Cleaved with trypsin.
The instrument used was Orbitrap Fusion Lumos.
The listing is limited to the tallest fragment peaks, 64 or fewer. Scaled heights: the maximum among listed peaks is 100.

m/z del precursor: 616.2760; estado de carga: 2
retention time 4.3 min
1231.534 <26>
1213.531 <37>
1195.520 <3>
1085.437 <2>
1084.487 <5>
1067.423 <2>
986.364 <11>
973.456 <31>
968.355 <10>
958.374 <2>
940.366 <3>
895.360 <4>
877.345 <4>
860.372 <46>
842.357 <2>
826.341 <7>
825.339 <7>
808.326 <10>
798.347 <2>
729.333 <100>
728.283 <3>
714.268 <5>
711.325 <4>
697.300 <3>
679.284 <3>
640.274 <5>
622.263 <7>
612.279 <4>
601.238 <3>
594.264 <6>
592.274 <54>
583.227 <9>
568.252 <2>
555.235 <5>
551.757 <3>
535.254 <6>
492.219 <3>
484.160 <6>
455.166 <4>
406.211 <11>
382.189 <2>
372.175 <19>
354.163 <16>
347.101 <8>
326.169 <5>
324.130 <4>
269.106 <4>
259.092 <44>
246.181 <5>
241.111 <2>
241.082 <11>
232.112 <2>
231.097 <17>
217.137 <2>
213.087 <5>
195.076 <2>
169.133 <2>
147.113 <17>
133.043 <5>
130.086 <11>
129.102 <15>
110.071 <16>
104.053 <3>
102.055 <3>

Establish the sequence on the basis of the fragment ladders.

Precursor at m/z 616.2760 and 2+, hence neutral mass 1230.537 Da.

For the y series, read from the C-terminus and start from water plus a proton (19.018):
y1 147.113: +128.095 = K
y2 246.181: +99.068 = V
y3 406.211: +160.030 = C(+57.02)
y4 535.254: +129.043 = E
y5 592.274: +57.020 = G
y6 729.333: +137.059 = H
y7 860.372: +131.039 = M
y8 973.456: +113.084 = L/I
The last y ion falls 258.09 short of MH+, which corresponds to possibly E + E

b series, N-terminal end first, starting from the mass of a proton (1.007):
b2 259.092: +258.085 = possibly E + E
b3 372.175: +113.083 = L/I
b5 640.274: +268.099 = possibly H + M
b6 697.300: +57.026 = G
b7 826.341: +129.041 = E
b8 986.364: +160.023 = C(+57.02)
b9 1085.437: +99.073 = V
From the last b ion to the whole peptide (MH+ - H2O): 128.10 = K

Putting the steps together: {258.085}LMHGEC(+57.02)VK. This is not a full sequence. Mass does not tell L from I, so L stands for either.

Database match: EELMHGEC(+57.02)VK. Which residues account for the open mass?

258.085 = EE (calculated 258.085)
Calculated mass 1230.537 Da; observed 1230.537 Da.

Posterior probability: 0.99
Peak annotations:
- 102.055: a1+
- 104.053: M immonium
- 110.071: H immonium
- 129.102: y1-H2O+
- 130.086: y1-NH3+
- 133.043: C(cam) immonium
- 147.113: y1+
- 231.097: a2+
- 241.082: b2-H2O+
- 241.111: int(MH-CO)
- 246.181: y2+
- 259.092: b2+
- 269.106: int(MH)
- 324.130: int(HGE)
- 347.101: int(GEC(+57.02))
- 354.163: b3-H2O+
- 372.175: b3+
- 382.189: int(LMH)
- 406.211: y3+
- 484.160: int(HGEC(+57.02))
- 535.254: y4+
- 551.757: y9++
- 592.274: y5+
- 612.279: a5+
- 622.263: b5-H2O+
- 640.274: b5+
- 679.284: b6-H2O+
- 697.300: b6+
- 711.325: y6-H2O+
- 729.333: y6+
- 798.347: a7+
- 808.326: b7-H2O+
- 826.341: b7+
- 842.357: y7-H2O+
- 860.372: y7+
- 958.374: a8+
- 968.355: b8-H2O+
- 973.456: y8+
- 986.364: b8+
- 1067.423: b9-H2O+
- 1084.487: y9-H2O+
- 1085.437: b9+
- 1231.534: p+